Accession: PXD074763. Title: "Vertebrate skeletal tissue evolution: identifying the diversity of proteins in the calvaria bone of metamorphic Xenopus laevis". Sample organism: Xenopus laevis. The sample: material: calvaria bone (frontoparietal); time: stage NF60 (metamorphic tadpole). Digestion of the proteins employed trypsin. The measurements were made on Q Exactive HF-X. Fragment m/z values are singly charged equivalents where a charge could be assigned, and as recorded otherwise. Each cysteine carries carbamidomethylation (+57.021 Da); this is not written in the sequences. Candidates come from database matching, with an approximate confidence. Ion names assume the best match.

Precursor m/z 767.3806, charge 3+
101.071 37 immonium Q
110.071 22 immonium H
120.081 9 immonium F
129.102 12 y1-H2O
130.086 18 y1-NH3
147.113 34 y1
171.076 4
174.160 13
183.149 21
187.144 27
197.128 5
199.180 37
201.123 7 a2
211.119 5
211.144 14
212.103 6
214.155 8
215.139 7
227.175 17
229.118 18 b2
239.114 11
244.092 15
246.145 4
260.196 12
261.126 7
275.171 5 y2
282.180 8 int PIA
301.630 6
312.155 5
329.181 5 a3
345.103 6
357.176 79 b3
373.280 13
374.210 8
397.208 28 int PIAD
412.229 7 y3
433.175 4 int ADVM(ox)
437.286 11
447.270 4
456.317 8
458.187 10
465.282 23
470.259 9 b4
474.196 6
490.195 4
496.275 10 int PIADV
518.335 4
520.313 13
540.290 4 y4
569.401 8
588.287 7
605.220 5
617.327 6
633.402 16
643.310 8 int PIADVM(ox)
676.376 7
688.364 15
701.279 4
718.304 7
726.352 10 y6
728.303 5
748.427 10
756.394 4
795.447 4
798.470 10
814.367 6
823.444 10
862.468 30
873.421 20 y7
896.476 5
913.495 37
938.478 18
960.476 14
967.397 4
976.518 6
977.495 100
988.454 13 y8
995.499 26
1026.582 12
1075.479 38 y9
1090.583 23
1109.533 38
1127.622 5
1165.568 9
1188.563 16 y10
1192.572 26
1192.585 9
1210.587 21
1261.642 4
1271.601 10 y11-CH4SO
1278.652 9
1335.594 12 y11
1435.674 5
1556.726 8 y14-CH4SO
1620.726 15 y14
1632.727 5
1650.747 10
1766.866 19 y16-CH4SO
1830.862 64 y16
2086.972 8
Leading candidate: IDQLPIADVM(ox)ISDFGEQHQK
Confidence: very strong, 99%
Elemental formula: C100H158N26O34S | Calculated mass: 2299.1154 Da | Precursor error: +2.0 ppm | Intensity explained: 38% | Bonds covered: 14 of 19 | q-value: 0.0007 | Observed mass: 2299.120 Da